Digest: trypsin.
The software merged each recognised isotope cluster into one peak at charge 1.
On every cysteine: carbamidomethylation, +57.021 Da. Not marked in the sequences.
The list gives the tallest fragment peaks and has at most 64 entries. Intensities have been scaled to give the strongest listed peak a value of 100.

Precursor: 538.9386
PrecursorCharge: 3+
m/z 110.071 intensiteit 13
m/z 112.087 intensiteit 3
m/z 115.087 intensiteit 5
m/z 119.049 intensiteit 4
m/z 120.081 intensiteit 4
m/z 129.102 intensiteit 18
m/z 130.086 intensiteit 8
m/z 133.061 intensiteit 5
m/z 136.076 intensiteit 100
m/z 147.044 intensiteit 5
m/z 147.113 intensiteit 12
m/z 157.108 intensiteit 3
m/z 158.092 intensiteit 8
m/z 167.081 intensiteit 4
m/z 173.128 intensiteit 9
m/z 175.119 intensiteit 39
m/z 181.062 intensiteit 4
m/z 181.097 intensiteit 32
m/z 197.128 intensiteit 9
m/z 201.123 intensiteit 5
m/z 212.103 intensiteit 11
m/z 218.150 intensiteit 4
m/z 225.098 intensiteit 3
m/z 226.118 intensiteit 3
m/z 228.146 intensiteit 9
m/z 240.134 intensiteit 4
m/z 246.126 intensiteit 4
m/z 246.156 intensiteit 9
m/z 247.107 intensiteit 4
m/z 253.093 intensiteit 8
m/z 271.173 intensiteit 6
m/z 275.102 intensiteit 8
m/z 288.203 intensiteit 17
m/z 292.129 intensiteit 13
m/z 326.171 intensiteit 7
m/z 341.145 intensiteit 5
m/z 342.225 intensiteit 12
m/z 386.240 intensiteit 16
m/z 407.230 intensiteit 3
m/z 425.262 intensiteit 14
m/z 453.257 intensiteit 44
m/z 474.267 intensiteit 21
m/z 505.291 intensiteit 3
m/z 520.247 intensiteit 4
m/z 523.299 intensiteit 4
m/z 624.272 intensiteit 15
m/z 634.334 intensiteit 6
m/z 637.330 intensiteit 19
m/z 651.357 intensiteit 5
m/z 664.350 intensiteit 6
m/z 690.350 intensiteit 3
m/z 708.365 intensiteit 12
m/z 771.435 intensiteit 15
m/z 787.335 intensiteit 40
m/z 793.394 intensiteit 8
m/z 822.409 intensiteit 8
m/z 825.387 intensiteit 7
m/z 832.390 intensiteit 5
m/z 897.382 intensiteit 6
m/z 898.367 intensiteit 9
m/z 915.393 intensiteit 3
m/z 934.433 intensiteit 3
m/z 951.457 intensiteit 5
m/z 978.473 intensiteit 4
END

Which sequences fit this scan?
1. RAPQPNENAYGELR, very high

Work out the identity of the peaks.
y1 175.119 | y2 288.203 | y4 474.267 | y5 637.330 | y6 708.365 | y7 822.409 | y8 951.457 | b2 228.146 | b4 453.257 | b6 664.350 | b7 793.394 | b9 978.473 | y1-H2O 157.108 | y1-NH3 158.092 | y2-NH3 271.173 | y6-H2O 690.350 | y8-NH3 934.433 | a4 425.262 | internal PN 212.103 | internal PQ 226.118 | internal AYG 292.129 | internal PNE 341.145 | imm R-NH3 112.087 | imm Y 136.076

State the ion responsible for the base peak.
m/z 136.076 is identified as imm Y, representing the immonium ion of tyrosine.